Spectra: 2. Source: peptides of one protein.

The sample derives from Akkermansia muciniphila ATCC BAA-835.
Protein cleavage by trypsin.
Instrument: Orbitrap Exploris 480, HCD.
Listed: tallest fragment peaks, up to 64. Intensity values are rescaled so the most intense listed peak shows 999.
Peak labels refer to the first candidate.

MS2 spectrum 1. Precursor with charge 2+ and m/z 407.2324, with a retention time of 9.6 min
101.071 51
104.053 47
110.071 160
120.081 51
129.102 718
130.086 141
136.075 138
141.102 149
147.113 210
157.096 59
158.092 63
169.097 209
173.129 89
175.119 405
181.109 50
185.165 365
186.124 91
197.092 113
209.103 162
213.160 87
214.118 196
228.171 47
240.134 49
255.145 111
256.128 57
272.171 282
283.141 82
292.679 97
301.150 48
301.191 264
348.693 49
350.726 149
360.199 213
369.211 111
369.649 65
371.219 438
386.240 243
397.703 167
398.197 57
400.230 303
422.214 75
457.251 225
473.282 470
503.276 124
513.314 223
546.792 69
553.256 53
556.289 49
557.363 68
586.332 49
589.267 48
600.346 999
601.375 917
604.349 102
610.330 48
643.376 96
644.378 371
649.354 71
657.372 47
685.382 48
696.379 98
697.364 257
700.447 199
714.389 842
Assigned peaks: 175.119: y1 +R | 272.171: y2 +P | 400.230: y3 +Q | 513.314: y4 +L | 600.346: y5 +S | 714.389: y6 +N | 214.118: b2 +VN | 301.150: b3 +S | 158.092: y1-NH3 | 255.145: y2-NH3 | 696.379: y6-H2O | 697.364: y6-NH3 | 348.693: y6-H2O++ | 197.092: b2-NH3 | 283.141: b3-H2O | 186.124: a2 | 101.071: imm(Q)
Assignment: VNSLQPR - firm
Apparently also in the isolation window: IVKLGQR/2 at m/z 407.27, with 213.160: b2 | 360.199: y3 | 473.282: y4 | 601.375: y5 | 700.447: y6

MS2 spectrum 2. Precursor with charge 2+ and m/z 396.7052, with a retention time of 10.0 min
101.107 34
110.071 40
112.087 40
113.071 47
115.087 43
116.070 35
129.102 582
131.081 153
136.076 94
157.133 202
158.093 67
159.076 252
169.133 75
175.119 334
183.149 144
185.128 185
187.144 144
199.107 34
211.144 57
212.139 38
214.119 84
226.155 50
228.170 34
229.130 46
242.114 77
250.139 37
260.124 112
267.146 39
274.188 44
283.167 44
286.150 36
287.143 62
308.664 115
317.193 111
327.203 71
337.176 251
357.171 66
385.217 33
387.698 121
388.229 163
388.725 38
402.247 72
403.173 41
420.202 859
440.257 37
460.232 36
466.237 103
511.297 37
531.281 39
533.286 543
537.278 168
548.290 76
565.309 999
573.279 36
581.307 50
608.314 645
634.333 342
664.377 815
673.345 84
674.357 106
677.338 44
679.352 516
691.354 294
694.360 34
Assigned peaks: 175.119: y1 +R | 317.193: y3 +AA | 420.202: y4 +C | 533.286: y5 +L | 267.146: y5++ | 634.333: y6 +T | 691.354: y7 +G | 159.076: b2 +TG | 260.124: b3 +T | 158.093: y1-NH3 | 229.130: y2-NH3 | 403.173: y4-NH3 | 308.664: y6-H2O++ | 673.345: y7-H2O | 337.176: y7-H2O++ | 242.114: b3-H2O | 131.081: a2 | 387.698: parent-H2O++ | 112.087: imm(R-NH3)
Assignment: TGTLCAAR - firm
Apparently also in the isolation window: IAAAYQR/2 at m/z 396.72, with 185.128: b2 | 327.203: b4 | 466.237: y3 | 537.278: y4 | 608.314: y5 | 679.352: y6

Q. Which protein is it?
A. Phospholipid/glycerol acyltransferase (Amuc_0339, B2UMX2).

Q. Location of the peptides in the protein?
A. TGTLCAAR (547-554), VNSLQPR (712-718).

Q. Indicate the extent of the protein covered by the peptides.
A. 2% of the protein: 15 of 888 residues.